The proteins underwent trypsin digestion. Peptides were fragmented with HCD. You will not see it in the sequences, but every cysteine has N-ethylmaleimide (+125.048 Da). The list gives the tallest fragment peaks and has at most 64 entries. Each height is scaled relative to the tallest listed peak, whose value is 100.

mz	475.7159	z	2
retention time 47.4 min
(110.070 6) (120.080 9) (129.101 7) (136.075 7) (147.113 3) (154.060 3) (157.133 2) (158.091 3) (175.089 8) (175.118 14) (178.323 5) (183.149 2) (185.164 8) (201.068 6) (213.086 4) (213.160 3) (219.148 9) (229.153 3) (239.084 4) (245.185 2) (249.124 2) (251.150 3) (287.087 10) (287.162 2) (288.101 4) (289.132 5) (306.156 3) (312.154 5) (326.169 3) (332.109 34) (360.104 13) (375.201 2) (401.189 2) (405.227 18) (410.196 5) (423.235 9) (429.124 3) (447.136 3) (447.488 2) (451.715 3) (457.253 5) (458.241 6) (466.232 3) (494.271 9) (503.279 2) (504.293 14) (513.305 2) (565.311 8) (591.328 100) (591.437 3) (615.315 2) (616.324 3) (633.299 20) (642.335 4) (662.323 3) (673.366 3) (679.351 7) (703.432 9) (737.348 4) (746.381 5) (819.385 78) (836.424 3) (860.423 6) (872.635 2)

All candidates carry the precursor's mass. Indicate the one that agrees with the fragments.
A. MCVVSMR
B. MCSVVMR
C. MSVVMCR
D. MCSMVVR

B, namely MCSVVMR.

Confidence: very strong
Marked peaks: 175.118 is y1, 306.156 is y2, 405.227 is y3, 504.293 is y4, 591.328 is y5, 819.385 is y6, 410.196 is y6 2+, 360.104 is b2, 447.136 is b3, 158.091 is y1-NH3, 289.132 is y2-NH3, 287.162 is y5-H2O 2+, 401.189 is y6-H2O 2+, 429.124 is b3-H2O, 332.109 is a2